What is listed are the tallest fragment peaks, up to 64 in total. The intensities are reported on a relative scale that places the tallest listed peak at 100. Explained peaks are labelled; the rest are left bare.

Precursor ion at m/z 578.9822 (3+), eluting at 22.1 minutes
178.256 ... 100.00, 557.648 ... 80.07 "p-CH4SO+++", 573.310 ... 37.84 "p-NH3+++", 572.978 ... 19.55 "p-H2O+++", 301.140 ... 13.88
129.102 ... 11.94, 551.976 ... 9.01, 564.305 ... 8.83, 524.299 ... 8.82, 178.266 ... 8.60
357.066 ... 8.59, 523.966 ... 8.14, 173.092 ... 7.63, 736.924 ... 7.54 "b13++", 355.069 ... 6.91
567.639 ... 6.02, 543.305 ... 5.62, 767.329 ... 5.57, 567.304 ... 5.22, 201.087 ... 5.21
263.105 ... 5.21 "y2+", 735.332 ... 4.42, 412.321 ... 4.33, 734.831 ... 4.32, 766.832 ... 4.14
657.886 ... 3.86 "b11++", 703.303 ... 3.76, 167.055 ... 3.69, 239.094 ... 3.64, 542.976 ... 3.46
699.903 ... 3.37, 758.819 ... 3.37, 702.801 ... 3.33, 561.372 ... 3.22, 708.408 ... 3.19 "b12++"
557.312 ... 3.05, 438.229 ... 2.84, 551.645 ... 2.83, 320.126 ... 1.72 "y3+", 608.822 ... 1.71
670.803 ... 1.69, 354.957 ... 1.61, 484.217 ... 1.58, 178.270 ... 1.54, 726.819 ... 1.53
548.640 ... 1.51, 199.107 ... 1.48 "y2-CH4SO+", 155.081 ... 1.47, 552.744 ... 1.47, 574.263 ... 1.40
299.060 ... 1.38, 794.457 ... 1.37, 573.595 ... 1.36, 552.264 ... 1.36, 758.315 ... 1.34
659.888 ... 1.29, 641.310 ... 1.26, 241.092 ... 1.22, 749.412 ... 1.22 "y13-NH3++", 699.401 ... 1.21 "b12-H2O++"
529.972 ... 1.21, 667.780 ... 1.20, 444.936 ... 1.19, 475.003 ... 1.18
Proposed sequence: GYRVRVTPKEKTGPM[+15.9949]
Confidence: 60%
Observed mass: 1733.925 Da

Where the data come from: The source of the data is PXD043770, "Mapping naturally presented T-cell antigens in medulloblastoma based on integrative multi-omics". Sample organism: Homo sapiens. The sample: material: brain tumor tissue; clinical group: medulloblastoma; extract: HLA class II immunoprecipitation (Tü39 and L243). The peptides under study were measured in the absence of a protease digestion step. Fragmentation: HCD; instrument: Orbitrap Fusion Lumos.